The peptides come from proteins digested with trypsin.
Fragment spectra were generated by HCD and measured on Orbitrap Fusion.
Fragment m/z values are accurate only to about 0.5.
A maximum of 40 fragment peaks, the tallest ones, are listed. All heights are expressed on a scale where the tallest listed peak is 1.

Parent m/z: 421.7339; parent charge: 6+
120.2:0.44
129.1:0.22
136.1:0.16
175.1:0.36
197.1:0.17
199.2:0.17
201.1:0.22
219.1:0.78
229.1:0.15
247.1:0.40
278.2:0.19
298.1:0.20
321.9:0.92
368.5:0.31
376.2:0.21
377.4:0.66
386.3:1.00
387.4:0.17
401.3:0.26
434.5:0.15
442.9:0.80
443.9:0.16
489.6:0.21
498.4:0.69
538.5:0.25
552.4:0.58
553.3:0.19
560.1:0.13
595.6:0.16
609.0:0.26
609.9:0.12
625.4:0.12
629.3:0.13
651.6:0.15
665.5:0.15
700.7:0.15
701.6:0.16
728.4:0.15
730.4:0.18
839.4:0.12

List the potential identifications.
1. FVEVYKEAHLLALQIESHSRR, probability 99%

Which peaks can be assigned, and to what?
{"y6^2": 386.3, "y5^2": 321.9, "y7^2": 442.9, "a2": 219.1, "b9^2": 552.4, "Imm-F": 120.2, "b2": 247.1, "y1": 175.1, "b10^2": 609.0, "y3-17": 401.3, "b3": 376.2, "y4^2": 278.2, "Imm-Y": 136.1, "b11^2": 665.5, "b2-18": 229.1, "b12^2": 700.7, "y5-17": 625.4}

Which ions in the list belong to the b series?
b2, b3, b9, b10, b11 and b12.

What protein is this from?
G2 and S phase-expressed protein 1 (Gtse1, Q8R080), residues 80 to 100.

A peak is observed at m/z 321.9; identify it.
m/z 321.9 is due to y5^2, that is, the last 5 residues (SHSRR), charge 2+.

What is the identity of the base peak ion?
For m/z 386.3, the assignment is y6^2: the last 6 residues (ESHSRR), charge 2+.